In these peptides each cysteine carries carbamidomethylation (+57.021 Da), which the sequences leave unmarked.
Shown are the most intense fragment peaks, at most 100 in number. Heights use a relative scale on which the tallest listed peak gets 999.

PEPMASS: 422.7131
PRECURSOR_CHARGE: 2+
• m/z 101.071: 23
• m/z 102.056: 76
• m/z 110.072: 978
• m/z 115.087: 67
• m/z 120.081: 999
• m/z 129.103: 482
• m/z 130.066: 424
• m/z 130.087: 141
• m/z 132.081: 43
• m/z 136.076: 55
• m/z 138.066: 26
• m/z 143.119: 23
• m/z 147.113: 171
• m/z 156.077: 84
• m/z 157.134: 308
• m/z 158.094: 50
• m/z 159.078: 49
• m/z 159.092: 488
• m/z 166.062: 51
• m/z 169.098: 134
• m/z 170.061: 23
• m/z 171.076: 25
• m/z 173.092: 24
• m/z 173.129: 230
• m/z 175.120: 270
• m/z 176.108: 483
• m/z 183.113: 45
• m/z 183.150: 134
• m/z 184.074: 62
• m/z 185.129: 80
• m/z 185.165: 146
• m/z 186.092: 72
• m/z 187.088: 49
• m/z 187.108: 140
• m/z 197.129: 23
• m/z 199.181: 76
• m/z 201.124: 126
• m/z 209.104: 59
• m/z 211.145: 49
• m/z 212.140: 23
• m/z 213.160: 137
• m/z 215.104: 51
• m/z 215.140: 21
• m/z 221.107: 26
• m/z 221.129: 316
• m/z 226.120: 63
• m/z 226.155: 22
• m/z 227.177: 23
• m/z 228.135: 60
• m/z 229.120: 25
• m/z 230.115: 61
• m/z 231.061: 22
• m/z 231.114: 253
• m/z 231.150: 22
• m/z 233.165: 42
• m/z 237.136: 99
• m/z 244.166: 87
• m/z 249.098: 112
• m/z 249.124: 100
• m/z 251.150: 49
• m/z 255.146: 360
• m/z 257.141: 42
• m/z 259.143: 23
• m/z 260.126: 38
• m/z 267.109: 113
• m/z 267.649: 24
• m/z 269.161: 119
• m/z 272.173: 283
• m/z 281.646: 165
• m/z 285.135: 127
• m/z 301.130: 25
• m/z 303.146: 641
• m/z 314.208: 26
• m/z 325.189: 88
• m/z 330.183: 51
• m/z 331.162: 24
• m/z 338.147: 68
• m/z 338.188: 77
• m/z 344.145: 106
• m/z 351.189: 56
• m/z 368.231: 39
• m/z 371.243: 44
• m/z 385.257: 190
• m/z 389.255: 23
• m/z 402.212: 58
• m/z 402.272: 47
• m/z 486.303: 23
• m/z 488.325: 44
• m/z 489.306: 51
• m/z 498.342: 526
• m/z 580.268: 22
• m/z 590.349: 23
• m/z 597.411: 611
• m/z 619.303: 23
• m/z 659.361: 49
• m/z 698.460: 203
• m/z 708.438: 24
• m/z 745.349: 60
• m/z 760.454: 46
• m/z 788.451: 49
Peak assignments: nothing assigned
Interpretation: no reliable match
Observed mass: 843.412 Da

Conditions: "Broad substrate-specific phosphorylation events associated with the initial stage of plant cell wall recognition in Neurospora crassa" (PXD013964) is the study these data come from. Sample species: Neurospora crassa. Sample details: strain: FGSC 2489; genotype: wild type; medium: Vogel's salts, pre-grown on 2% sucrose; treatment: D-xylose; dose: 2 mM; time: 2 minute. Protease for the digest: trypsin. Instrument used: Q Exactive.